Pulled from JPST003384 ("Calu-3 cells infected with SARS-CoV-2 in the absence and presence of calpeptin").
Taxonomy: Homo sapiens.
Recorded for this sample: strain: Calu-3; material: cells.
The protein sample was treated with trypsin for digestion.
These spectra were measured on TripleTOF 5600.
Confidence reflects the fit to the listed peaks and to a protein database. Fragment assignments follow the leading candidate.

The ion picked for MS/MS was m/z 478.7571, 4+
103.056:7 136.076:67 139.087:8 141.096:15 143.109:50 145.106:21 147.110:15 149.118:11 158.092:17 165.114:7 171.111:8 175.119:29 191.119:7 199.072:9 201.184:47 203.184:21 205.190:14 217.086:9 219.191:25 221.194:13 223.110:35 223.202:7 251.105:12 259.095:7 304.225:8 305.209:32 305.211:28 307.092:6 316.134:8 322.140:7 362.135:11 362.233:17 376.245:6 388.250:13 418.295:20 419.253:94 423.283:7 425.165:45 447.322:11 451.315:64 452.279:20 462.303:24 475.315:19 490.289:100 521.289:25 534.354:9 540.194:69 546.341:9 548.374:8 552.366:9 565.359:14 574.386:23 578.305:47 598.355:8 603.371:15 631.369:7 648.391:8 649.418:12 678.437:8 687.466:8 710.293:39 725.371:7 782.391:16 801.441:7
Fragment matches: 451.315 is y1; 598.355 is y2; 419.253 is b1; 490.289 is b2; 603.371 is b3; 534.354 is y2-CH4SO; 648.391 is y3-CH4SO; 801.441 is b5-H2O; 322.140 is internal SYA; 136.076 is Imm-Y; 305.211 is tag ion
What it could be:
1. (itraq8)-NALESYAFNM(ox)K(itraq8): 99%
PTMs: an iTRAQ 8-plex tag on the N-terminus, oxidation on M10 and an iTRAQ 8-plex tag on K11 | Formula: C71[13C]14H134N20[15N]2O25S | Monoisotopic mass: 1911.0022 Da | Mass error: -1.5 ppm | Intensity explained: 30% | Precursor neutral mass: 1910.999 Da | Order not fixed by the main ion series: E4-N9